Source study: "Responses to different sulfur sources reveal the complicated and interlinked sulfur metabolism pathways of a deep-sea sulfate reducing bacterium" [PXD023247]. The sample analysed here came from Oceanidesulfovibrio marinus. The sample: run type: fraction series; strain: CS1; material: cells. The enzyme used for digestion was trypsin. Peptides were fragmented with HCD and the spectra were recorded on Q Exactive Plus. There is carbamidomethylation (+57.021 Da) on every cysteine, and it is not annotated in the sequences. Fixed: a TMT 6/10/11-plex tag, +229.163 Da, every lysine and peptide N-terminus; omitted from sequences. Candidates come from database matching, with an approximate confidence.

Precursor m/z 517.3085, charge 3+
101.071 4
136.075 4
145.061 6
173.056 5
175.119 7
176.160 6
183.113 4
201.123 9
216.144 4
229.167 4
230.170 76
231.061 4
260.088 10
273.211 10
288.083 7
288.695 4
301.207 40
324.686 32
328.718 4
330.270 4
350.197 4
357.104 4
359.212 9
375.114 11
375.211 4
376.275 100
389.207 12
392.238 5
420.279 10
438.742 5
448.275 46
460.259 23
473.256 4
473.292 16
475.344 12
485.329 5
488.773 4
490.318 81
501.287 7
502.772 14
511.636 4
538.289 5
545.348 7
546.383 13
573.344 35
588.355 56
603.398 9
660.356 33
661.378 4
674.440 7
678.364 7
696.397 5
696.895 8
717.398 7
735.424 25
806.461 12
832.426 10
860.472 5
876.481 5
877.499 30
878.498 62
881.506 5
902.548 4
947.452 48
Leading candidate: RFDEVQAVK
Confidence: very strong
Other candidates: -
Mods: only the fixed ones | Elemental formula: C64[13C]8H118N16[15N]2O19 | Calculated monoisotopic mass: 1548.9030 Da | Precursor mass error: +0.5 ppm | Share of listed intensity explained: 29% | Bond coverage: 6 of 8 | Protein match: ABC transporter ATP-binding protein (DQK91_07955, A0A6P1ZH68) | Taxon: Oceanidesulfovibrio marinus | Precursor neutral mass: 1548.904 Da
Identified fragments:
101.071 4 immonium Q
136.075 4 n/a
145.061 6 n/a
173.056 5 n/a
175.119 7 n/a
176.160 6 n/a
183.113 4 n/a
201.123 9 n/a
216.144 4 n/a
229.167 4 n/a
230.170 76 cleaved tag
231.061 4 n/a
260.088 10 n/a
273.211 10 n/a
288.083 7 n/a
288.695 4 n/a
301.207 40 n/a
324.686 32 b3++
328.718 4 n/a
330.270 4 n/a
350.197 4 n/a
357.104 4 n/a
359.212 9 n/a
375.114 11 n/a
375.211 4 n/a
376.275 100 y1
389.207 12 b4++
392.238 5 n/a
420.279 10 n/a
438.742 5 b5++
448.275 46 n/a
460.259 23 n/a
473.256 4 n/a
473.292 16 n/a
475.344 12 y2
485.329 5 n/a
488.773 4 n/a
490.318 81 n/a
501.287 7 n/a
502.772 14 b6++
511.636 4 p-NH3+++
538.289 5 b7++
545.348 7 n/a
546.383 13 y3
573.344 35 n/a
588.355 56 n/a
603.398 9 n/a
660.356 33 n/a
661.378 4 n/a
674.440 7 y4
678.364 7 n/a
696.397 5 n/a
696.895 8 n/a
717.398 7 n/a
735.424 25 n/a
806.461 12 n/a
832.426 10 n/a
860.472 5 n/a
876.481 5 b5
877.499 30 n/a
878.498 62 n/a
881.506 5 n/a
902.548 4 y6
947.452 48 n/a
Further peaks fit a co-eluting peptide: ETISGDDLNK/3 at m/z 517.29, with b2 at 460.26, y2 at 490.32, b3 at 573.34, y3 at 603.40, b5 at 717.40, b6 at 832.43, b7 at 947.45